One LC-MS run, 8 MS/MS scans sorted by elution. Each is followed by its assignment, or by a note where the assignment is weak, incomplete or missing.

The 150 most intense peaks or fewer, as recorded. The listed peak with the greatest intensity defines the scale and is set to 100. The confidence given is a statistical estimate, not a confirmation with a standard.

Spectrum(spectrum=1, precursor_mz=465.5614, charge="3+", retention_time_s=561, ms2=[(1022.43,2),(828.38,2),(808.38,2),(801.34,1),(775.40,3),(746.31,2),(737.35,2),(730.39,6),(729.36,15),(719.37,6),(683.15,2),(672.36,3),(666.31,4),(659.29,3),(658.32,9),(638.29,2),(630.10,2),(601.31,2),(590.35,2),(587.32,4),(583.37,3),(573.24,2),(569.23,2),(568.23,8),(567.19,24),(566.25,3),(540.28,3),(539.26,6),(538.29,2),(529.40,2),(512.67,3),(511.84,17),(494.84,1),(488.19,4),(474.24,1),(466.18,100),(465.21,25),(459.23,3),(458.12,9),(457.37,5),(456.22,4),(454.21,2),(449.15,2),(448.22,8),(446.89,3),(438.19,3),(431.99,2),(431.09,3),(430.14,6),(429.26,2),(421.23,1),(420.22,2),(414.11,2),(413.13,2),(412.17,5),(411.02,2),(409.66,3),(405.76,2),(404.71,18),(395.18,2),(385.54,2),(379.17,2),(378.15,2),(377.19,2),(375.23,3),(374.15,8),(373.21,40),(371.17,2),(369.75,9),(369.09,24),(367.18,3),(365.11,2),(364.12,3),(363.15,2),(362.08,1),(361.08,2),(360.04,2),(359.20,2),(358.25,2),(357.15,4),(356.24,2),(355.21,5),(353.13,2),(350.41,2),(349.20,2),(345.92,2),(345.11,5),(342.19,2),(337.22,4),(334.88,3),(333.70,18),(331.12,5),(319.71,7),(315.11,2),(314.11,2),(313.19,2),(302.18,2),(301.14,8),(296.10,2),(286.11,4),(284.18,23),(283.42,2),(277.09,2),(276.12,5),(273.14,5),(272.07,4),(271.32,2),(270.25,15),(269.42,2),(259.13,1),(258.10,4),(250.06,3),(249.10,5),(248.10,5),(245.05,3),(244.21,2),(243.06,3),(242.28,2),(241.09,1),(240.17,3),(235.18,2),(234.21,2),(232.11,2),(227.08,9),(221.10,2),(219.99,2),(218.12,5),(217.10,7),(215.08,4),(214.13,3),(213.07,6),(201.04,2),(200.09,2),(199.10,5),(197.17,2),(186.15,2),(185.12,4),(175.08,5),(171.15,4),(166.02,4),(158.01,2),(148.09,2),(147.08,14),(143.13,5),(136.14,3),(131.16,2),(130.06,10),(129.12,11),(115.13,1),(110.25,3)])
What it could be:
- HYQ[+0.9840]HVAAVDPEK: 98%
Labelled peaks:
373.21: y3
369.09: b6²⁺
567.19: b4
284.18: b4²⁺
333.70: b5²⁺
404.71: b7²⁺
511.84: b9²⁺
729.36: y7
270.25: b7³⁺
147.08: y1
129.12: y1-H2O
658.32: y6
301.14: b2
568.23: b4 M+1
374.15: y3 M+1
430.14: b3
730.39: y7 M+1
276.12: y2
355.21: y3-H2O
412.17: b3-H2O
273.14: a2
258.10: y2-H2O
666.31: b5
587.32: y5
488.19: y4
659.29: y6 M+1
136.14: Imm-Y
737.35: b6
1022.43: b9
808.38: b7
828.38: y8
356.24: y3-H2O M+1

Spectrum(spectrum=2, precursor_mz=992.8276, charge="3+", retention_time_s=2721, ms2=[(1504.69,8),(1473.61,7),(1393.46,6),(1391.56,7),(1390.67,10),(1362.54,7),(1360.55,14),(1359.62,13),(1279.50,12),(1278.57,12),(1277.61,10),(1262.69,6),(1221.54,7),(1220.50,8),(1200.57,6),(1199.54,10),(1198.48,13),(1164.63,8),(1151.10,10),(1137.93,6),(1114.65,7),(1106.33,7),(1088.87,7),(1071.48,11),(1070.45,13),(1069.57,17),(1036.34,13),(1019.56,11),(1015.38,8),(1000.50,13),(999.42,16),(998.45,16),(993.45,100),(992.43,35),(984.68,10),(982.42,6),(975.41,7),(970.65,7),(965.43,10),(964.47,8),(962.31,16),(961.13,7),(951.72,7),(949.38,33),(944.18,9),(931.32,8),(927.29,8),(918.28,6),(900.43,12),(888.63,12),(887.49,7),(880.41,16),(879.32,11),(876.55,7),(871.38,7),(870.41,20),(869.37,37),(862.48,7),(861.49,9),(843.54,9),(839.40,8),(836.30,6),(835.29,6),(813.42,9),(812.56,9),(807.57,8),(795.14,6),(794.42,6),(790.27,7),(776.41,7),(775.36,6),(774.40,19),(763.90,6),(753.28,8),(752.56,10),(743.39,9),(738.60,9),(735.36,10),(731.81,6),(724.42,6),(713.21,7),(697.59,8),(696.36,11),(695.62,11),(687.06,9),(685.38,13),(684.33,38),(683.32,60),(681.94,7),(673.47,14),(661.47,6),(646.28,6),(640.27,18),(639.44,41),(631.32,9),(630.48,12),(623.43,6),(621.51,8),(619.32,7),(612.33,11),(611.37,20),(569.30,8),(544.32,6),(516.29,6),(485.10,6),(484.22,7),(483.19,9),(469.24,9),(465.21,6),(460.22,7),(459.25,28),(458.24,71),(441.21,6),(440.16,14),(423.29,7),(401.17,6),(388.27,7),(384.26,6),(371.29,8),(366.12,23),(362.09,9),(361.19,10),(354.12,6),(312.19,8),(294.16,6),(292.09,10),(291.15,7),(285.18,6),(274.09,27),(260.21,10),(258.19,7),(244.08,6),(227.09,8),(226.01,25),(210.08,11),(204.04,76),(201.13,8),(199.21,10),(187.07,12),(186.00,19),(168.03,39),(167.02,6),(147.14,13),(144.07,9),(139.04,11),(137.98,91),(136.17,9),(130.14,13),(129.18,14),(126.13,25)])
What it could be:
- KPQSAVYSTGSN[+0.9840]GILLC[+57.0215]EAEGEPQPTIK picked at isotope +1: 70%
- KPQSAVYSTGSNGILLC[+57.0215]EAEGEPQ[+0.9840]PTIK picked at isotope +1: 15%
Labelled peaks (first sequence):
458.24: y4
683.32: y6
869.37: y8
459.25: y4 M+1
226.01: b2
870.41: y8 M+1
611.37: b6 or b12²⁺
774.40: b7
1069.57: y10
880.41: b17-H2O²⁺
998.45: y9
1070.45: y10 M+1
147.14: y1
1198.48: y11
1278.57: b13
1279.50: b13 M+1
696.36: b14²⁺
1019.56: b10
1199.54: y11 M+1
260.21: y2
361.19: y3
861.49: b8
569.30: y5-NH3
753.28: b15²⁺
1504.69: b15
794.42: y7-H2O
1137.93: b22-H2O²⁺
354.12: b3
775.36: b7 M+1

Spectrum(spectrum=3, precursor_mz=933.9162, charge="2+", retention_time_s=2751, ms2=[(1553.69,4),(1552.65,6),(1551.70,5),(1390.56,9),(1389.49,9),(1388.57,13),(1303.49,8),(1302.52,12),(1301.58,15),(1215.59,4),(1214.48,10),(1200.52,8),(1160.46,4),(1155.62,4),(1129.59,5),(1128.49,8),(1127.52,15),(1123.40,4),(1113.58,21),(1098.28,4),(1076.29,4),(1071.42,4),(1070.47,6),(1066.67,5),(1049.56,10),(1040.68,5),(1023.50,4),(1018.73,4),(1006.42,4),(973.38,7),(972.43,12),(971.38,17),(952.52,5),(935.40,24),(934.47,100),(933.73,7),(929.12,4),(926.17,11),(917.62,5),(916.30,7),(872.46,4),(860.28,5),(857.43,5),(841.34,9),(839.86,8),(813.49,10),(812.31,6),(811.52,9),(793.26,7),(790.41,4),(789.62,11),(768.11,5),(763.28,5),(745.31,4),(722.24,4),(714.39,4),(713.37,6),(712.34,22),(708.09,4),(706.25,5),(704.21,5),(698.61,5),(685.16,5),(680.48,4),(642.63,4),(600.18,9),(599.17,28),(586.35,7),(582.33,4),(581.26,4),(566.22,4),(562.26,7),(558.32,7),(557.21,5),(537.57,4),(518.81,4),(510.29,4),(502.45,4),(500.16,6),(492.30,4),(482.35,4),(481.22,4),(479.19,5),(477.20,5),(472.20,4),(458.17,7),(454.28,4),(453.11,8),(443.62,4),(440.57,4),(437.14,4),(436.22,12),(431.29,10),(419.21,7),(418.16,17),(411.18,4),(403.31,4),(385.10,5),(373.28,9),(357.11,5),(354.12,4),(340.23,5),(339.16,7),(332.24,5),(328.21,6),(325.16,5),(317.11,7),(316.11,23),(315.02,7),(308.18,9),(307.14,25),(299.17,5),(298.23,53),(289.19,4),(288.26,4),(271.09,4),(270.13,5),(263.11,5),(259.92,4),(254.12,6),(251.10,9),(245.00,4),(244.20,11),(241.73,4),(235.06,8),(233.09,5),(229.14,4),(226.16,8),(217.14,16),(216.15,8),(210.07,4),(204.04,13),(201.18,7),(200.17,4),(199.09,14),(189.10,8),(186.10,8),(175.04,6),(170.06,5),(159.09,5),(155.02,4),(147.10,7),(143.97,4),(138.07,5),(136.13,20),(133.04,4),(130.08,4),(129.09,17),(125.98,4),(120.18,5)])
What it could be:
- N[+0.9840]TVYSSSGVC[+57.0215]VLYEC[+57.0215]K: 98%
Labelled peaks:
298.23: b3-H2O
599.17: y4
307.14: y2
316.11: b3
712.34: y5
136.13: Imm-Y
129.09: y1-H2O
418.16: y3-H2O
971.38: y7
217.14: b2
1127.52: y9
1301.58: y11
199.09: b2-H2O
1388.57: y12
972.43: y7 M+1
1302.52: y11 M+1
436.22: y3
1214.48: y10
600.18: y4 M+1
1389.49: y12 M+1
811.52: y6
189.10: a2
1128.49: y9 M+1
147.10: y1
713.37: y5 M+1
1070.47: y8
1552.65: y13 M+1
1551.70: y13
479.19: b4
1071.42: y8 M+1
722.24: b7-H2O
566.22: b5
437.14: y3 M+1
1215.59: y10 M+1
581.26: y4-H2O
1155.62: b11

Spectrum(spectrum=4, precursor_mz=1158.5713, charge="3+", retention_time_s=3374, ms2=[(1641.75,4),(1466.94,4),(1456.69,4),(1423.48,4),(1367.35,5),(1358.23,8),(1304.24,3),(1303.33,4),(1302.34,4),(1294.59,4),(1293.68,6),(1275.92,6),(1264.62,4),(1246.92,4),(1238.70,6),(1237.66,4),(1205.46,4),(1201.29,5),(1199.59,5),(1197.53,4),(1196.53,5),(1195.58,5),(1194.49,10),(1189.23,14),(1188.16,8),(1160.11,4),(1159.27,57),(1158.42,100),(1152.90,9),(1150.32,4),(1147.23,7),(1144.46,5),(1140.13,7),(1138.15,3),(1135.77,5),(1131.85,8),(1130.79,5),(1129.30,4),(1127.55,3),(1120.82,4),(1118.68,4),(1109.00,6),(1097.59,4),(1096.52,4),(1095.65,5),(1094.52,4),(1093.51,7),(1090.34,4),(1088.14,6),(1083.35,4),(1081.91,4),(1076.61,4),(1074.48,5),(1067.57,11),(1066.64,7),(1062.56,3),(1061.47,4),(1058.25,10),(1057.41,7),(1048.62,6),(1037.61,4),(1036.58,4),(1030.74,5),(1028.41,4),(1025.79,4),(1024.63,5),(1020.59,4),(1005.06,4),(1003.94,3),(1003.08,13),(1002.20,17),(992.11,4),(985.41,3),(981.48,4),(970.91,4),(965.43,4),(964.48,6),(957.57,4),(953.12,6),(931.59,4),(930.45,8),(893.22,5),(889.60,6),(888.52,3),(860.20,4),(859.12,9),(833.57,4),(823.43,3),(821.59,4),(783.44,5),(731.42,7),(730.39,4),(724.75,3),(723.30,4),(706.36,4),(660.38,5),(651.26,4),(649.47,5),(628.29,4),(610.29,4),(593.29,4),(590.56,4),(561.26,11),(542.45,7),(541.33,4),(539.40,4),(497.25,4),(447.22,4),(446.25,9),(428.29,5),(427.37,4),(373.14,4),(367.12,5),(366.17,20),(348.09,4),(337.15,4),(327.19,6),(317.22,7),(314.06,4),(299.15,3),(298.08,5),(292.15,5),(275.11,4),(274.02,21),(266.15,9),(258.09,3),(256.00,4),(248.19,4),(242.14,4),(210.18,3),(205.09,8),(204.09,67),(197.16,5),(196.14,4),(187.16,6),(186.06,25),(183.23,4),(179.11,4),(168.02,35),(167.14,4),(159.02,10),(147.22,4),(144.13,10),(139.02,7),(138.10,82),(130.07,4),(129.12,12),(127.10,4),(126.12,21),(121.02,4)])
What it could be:
- WSGPLSLQ[+0.9840]EVDEQPQHPLHVTYAGAAVDELGK picked at isotope +1: 50%
- WSGPLSLQEVDEQ[+0.9840]PQHPLHVTYAGAAVDELGK picked at isotope +1: 35%
Labelled peaks (first sequence):
204.09: y2
186.06: y2-H2O
274.02: b2
366.17: y7²⁺
1002.20: y19²⁺
129.12: y1-H2O
561.26: y5
1194.49: y12
159.02: Imm-W
446.25: y4
930.45: y10
1188.16: y22²⁺
317.22: y3
731.42: y7
1093.51: y11
1140.13: b20²⁺
1293.68: y13
1196.53: b11-NH3
660.38: y6
1094.52: y11 M+1
1294.59: y13 M+1
628.29: b6
1197.53: b11-NH3 M+1
1237.66: y23²⁺
610.29: b6-H2O
931.59: y10 M+1
981.48: b9-H2O
1456.69: b27²⁺
541.33: b5

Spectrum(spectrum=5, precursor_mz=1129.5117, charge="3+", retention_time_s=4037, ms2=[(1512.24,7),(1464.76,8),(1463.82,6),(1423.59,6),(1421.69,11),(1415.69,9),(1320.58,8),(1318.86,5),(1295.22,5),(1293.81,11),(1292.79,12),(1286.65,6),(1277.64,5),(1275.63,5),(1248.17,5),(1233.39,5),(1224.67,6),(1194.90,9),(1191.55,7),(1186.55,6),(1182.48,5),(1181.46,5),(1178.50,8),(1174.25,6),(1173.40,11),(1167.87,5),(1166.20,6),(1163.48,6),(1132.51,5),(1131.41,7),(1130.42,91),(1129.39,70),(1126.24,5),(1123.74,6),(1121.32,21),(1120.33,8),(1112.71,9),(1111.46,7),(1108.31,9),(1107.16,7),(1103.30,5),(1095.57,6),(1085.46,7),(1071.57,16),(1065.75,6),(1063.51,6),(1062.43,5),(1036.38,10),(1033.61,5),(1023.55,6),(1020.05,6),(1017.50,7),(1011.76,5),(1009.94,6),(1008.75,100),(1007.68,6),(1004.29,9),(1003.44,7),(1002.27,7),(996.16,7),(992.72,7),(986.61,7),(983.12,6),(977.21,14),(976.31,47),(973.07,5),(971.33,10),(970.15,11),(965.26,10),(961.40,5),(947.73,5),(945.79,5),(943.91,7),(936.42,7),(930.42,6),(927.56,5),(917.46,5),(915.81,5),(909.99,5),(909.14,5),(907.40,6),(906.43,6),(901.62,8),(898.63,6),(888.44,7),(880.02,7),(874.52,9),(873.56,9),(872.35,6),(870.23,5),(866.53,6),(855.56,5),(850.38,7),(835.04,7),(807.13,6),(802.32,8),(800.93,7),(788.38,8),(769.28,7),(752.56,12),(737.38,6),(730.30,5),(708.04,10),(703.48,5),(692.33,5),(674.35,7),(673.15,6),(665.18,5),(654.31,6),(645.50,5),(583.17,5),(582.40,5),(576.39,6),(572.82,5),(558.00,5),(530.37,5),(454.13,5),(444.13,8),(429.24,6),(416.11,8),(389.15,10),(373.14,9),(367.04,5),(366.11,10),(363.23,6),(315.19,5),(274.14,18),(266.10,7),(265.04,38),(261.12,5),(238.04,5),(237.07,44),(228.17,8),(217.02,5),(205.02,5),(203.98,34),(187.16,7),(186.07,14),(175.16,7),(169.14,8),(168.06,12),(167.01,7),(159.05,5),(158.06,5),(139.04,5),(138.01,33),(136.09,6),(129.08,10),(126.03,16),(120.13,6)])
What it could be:
- TYVPPPFSQDLFTFHADMC[+57.0215]Q[+0.9840]SQNEELQR: 70%
- TYVPPPFSQDLFTFHADMC[+57.0215]QSQ[+0.9840]NEELQR: 20%
Labelled peaks (first sequence):
1008.75: y25³⁺
976.31: y24³⁺
237.07: a2
265.04: b2
1071.57: y17²⁺
1292.79: y10 or y21²⁺
752.56: y18³⁺
1421.69: b24²⁺
788.38: y6
416.11: y3
802.32: b7
674.35: y5
1017.50: b9
175.16: y1
136.09: Imm-Y
120.13: Imm-F
1423.59: y11

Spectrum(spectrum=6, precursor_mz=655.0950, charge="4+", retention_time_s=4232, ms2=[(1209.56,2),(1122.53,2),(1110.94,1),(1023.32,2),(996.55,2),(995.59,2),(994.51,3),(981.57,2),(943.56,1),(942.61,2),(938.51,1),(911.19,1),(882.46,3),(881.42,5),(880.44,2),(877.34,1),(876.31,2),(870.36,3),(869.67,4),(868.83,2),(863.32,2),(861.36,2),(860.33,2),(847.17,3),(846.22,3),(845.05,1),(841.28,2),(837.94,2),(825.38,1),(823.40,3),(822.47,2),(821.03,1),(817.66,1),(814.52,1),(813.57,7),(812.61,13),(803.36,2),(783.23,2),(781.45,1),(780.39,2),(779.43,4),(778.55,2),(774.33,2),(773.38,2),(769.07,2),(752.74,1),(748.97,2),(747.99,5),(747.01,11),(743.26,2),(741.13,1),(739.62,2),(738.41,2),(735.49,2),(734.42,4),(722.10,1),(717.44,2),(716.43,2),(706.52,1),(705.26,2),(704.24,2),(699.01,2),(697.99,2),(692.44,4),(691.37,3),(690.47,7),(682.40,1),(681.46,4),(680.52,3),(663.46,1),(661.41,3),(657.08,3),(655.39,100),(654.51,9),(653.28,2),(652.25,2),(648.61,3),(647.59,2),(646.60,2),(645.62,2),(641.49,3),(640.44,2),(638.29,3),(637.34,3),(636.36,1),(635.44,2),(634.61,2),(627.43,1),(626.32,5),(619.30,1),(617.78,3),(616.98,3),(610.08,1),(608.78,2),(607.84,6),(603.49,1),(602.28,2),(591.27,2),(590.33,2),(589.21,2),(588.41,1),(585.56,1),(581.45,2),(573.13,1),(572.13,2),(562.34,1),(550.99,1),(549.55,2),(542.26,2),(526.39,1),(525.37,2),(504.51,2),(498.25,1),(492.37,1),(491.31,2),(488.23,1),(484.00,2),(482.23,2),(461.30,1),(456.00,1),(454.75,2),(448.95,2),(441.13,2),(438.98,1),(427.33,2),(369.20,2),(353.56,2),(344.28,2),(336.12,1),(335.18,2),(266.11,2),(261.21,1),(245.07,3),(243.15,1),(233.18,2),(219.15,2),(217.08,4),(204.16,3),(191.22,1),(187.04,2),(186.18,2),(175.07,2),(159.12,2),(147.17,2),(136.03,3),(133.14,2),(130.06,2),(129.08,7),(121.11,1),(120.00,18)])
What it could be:
- FN[+0.9840]KPFVFLMIEQNTKSPLFMGK: 85%
Labelled peaks:
120.00: Imm-F
812.61: y14²⁺
747.01: y13²⁺
129.08: y1-H2O
690.47: y12²⁺
881.42: b7
779.43: y7
734.42: b6
692.44: y6
882.46: b7 M+1
994.51: b8
204.16: y2
335.18: y3
147.17: y1
735.49: b6 M+1
482.23: y4
942.61: y16²⁺
716.43: b6-H2O
995.59: b8 M+1
780.39: y7 M+1
1122.53: y10
488.23: b4
911.19: b15-H2O²⁺

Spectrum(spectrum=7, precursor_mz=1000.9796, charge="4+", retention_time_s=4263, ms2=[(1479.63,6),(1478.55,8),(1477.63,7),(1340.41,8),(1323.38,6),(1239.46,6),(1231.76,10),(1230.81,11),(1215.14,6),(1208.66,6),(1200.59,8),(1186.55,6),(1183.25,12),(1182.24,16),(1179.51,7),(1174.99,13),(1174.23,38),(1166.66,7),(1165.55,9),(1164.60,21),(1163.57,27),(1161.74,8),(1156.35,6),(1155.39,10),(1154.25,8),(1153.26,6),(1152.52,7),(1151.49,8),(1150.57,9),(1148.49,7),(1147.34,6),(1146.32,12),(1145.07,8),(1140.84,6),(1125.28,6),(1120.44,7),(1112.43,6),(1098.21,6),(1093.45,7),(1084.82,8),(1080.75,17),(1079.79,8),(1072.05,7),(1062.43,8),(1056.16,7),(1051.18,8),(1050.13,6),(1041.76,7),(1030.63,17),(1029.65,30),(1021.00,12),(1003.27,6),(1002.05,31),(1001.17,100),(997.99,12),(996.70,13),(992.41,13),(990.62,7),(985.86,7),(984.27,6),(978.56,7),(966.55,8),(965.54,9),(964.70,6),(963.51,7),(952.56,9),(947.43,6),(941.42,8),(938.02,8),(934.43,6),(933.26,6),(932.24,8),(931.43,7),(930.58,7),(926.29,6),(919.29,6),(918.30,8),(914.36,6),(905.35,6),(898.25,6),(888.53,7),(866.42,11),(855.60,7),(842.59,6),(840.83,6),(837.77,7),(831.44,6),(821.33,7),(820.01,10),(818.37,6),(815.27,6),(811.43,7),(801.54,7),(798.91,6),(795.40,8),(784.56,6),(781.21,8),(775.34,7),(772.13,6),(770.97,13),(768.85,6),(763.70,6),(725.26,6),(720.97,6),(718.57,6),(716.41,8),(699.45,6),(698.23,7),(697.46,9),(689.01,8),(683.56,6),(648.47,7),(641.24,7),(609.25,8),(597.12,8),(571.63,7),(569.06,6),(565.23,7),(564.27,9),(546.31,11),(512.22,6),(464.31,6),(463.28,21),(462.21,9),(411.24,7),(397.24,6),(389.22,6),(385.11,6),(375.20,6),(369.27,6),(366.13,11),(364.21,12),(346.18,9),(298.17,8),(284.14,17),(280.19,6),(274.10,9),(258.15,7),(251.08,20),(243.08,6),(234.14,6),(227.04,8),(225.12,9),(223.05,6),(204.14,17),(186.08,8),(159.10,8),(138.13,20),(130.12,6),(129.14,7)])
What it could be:
- HLIVTPSGC[+57.0215]GEQNM[+15.9949]IGMTPTVIAVHYLDETEQWEK picked at isotope +1: 90%
Labelled peaks:
1174.23: y20²⁺
1029.65: y17²⁺
463.28: b4
251.08: b2
770.97: b14²⁺
364.21: b3
1230.81: y21²⁺
546.31: b5-H2O
697.46: b13²⁺
346.18: b3-H2O
564.27: b5
462.21: y3
965.54: b9
1340.41: y10
159.10: Imm-W
1478.55: y11 M+1
1477.63: y11
1120.44: b21²⁺
464.31: b4 M+1
947.43: b9-H2O

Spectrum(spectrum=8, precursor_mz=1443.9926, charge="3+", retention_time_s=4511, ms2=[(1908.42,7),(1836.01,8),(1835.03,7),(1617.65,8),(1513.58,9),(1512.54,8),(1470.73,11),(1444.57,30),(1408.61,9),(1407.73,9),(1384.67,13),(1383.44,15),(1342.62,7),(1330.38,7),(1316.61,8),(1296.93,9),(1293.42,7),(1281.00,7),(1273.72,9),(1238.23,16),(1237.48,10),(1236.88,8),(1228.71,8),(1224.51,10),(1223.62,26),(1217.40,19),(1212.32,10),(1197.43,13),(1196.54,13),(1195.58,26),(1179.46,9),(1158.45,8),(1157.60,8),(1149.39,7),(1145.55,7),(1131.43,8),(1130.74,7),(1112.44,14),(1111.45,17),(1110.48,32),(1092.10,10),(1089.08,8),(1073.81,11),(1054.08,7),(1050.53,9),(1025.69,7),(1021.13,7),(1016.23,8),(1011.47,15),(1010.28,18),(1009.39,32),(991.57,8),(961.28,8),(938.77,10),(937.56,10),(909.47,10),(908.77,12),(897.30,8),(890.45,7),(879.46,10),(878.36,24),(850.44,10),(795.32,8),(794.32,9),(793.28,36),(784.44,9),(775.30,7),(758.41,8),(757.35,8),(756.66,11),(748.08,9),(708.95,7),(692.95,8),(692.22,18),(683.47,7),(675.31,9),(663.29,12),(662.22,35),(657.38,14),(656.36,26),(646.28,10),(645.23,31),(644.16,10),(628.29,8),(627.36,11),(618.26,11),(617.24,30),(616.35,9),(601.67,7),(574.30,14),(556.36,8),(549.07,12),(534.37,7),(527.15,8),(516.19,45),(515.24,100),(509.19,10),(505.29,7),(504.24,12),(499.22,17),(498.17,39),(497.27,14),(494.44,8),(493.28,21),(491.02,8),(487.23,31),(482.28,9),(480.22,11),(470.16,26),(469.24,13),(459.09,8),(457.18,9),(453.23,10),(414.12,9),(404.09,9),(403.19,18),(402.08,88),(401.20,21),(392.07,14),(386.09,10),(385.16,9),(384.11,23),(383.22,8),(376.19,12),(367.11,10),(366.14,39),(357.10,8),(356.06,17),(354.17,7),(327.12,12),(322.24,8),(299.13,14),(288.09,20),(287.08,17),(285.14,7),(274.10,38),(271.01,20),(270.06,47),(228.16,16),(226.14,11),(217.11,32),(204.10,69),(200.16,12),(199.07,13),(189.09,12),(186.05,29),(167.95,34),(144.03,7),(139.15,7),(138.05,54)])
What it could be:
- DTANLFPQTSLTLHMWPDTEGTFNVEC[+57.0215]LTTDHYTGGMK picked at isotope +1: 70%
- DTANLFPQTSLTLHMWPDTEGTFN[+0.9840]VEC[+57.0215]LTTDHYTGGMK: 10%
Labelled peaks (first sequence):
515.24: b5
402.08: b4
270.06: b3-H2O
516.19: b5 M+1
498.17: b5-NH3
793.28: y7
662.22: b6
167.95: y3²⁺
1110.48: y10
1009.39: y9
217.11: b2
487.23: a5
645.23: b6-NH3 or b12²⁺
656.36: y6
1223.62: y11
384.11: b4-H2O
493.28: y5
288.09: b3
1010.28: y9 M+1
403.19: b4 M+1
499.22: b5-NH3 M+1
1111.45: y10 M+1
1383.44: y12
392.07: y4
497.27: b5-H2O
657.38: y6 M+1
199.07: b2-H2O
663.29: b6 M+1
189.09: a2
1237.48: y22²⁺
1224.51: y11 M+1
794.32: y7 M+1
1513.58: y13 M+1
1016.23: y18²⁺
494.44: y5 M+1
1512.54: y13
991.57: y9-H2O
775.30: y7-H2O
1330.38: y23²⁺
890.45: y8-H2O

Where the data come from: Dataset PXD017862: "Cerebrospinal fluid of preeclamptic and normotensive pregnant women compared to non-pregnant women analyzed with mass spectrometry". This sample is of Homo sapiens origin. CSF (1 mL) taken before anesthetic administration, centrifuged within one hour, stored at -80 °C; label-free LC-MS/MS on an Orbitrap Fusion Lumos. Experimental condition: material: cerebrospinal fluid. Protein cleavage by trypsin. Mass spectrometer Orbitrap Fusion Lumos, fragmentation HCD. The fragment scans are low resolution (about ±0.5 m/z).